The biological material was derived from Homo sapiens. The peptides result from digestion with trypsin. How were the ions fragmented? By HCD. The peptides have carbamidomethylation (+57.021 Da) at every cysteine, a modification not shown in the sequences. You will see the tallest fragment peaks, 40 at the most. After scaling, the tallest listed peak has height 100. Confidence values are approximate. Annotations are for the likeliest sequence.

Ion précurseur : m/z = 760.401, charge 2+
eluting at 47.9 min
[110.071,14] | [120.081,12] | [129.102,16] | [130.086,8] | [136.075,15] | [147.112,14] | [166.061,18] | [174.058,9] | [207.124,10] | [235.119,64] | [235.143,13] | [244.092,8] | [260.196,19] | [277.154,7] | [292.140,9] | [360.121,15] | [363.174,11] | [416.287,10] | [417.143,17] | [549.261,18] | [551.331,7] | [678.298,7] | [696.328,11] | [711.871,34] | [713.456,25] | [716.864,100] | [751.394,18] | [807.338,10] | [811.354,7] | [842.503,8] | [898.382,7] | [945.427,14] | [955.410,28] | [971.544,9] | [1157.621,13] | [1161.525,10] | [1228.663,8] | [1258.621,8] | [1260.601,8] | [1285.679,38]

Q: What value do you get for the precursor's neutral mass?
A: Evaluating 2 × (m/z − 1.00728) gives 1518.787 Da.

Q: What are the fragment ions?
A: {"y(1)": 147.112, "y(2)": 260.196, "y(4)": 416.287, "y(7)": 713.456, "y(8)": 842.503, "y(9)": 971.544, "y(10)": 1157.621, "y(11)": 1228.663, "y(12)": 1285.679, "y(13)(2+)": 711.871, "b(2)": 235.119, "b(3)": 292.140, "b(4)": 363.174, "b(5)": 549.261, "b(6)": 678.298, "b(7)": 807.338, "b(11)": 1161.525, "b(12)": 1260.601, "y(1)-18": 129.102, "y(1)-17": 130.086, "a(2)": 207.124, "prec-18(2+)": 751.394, "immonium H": 110.071}

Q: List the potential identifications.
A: PHGAWEEPSLGVLK, probability 99%

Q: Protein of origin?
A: B-cell receptor CD22 (CD22, P20273), residues 458 to 471.

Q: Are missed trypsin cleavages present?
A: Missed cleavages: none.

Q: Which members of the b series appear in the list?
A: b2, b3, b4, b5, b6, b7, b11 and b12.